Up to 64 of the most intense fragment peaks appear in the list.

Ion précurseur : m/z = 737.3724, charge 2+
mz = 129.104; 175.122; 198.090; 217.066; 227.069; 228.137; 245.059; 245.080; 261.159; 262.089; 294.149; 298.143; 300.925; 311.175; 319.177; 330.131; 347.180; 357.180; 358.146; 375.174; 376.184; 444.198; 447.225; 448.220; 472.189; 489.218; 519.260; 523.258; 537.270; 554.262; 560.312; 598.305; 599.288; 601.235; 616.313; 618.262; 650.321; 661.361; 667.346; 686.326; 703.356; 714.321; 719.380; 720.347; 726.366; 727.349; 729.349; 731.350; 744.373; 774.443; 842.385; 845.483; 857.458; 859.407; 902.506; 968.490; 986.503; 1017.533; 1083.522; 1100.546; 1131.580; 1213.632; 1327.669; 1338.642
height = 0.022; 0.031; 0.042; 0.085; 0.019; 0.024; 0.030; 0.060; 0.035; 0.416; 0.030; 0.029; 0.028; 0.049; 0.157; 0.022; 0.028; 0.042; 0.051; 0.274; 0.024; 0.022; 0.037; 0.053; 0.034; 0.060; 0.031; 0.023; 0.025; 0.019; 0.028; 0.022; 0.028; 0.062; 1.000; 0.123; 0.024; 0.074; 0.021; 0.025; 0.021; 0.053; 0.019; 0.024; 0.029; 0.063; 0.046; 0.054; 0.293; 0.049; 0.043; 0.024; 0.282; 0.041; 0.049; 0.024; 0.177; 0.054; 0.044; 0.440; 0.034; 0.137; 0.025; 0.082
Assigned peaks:
| m/z | ion |
|---|---|
| 447.23 | y4+ |
| 560.31 | y5+ |
| 661.36 | y6+ |
| 774.44 | y7+ |
| 845.48 | y8+ |
| 902.51 | y9+ |
| 245.08 | b2+ |
| 129.10 | y1-H2O+ |
| 1327.67 | y13-NH3+ |
| 227.07 | b2-H2O+ |
Matches:
- EDVNNGAITINGEK	90%
Precursor error: +13.3 ppm
Matched intensity: 7%
Bond coverage: 7 of 13
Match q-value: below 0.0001
Measured neutral mass: 1472.730 Da
Order taken from the database: E1-D2, V3-N5, N11-K14
Another precursor seems to contribute: M[Oxidation]NLNELQPAEGSR/2 at m/z 737.86, with y1+ 175.12, b2+ 262.09, y3+ 319.18, b3+ 375.17, y4+ 448.22, b4+ 489.22, y5+ 519.26, y6+ 616.31, b5+ 618.26, b6+ 731.35, y7+ 744.37, y8+ 857.46, b7+ 859.41, y9+ 986.50, y10+ 1100.55, y11+ 1213.63

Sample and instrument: Experimental condition: material: bacterial cells; medium: meat simulation medium; time: exponential growth phase. The digestion used trypsin. MS instrument: Q Exactive HF-X | fragmentation: HCD.